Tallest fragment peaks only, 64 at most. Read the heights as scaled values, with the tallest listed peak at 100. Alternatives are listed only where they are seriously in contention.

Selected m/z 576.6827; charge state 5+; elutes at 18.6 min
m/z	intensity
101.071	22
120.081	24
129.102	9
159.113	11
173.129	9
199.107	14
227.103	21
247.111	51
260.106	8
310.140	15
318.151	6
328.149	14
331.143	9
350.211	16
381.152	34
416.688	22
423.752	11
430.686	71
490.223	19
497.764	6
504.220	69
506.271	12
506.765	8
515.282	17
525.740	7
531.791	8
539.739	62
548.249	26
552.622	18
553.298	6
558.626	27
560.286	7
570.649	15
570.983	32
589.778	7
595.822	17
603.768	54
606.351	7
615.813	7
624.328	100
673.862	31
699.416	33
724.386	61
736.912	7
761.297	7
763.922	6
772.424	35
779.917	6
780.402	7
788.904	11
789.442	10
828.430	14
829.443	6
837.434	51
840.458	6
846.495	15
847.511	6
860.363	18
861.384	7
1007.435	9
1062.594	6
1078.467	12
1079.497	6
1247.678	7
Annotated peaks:
- 846.495: y7
- 423.752: y7++
- 531.791: y9++ +SE
- 595.822: y11++ +GA
- 624.328: y12++ +G
- 673.862: y13++ +V
- 724.386: y14++ +T
- 788.904: y15++ +E
- 837.434: y16++ +P
- 558.626: y16+++
- 761.297: b7
- 381.152: b7++
- 860.363: b8 +V
- 430.686: b8++
- 1007.435: b9 +F
- 504.220: b9++
- 1078.467: b10 +A
- 539.739: b10++
- 603.768: b11++ +Q
- 129.102: y1-H2O
- 615.813: y12-NH3++
- 780.402: y15-NH3++
- 828.430: y16-H2O++
- 199.107: int PE-CO
- 227.103: int PE
- 310.140: int PET-H2O
- 328.149: int PET
- 101.071: Q immonium
- 120.081: F immonium
Candidate peptides:
1. HEQHGGDVFAQPETVGGASEGPFNKRK | probable, 90%
Modifications: none; Error: +0.9 ppm; Explained intensity: 64%; Bonds covered: 12 of 26; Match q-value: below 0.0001; Source protein: Uncharacterized protein (Amuc_1129, B2UR70); Residues: 140-166; Protein's organism: Akkermansia muciniphila; Precursor neutral mass: 2878.377 Da

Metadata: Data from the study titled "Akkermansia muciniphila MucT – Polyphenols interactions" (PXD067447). The sample was prepared from Akkermansia muciniphila ATCC BAA-835. Experimental condition: strain: MucT (ATCC BAA-835); material: cells; medium: basal medium; treatment: vehicle control; time: 12 h. Protease: trypsin. Recorded with HCD fragmentation (instrument: Orbitrap Exploris 480).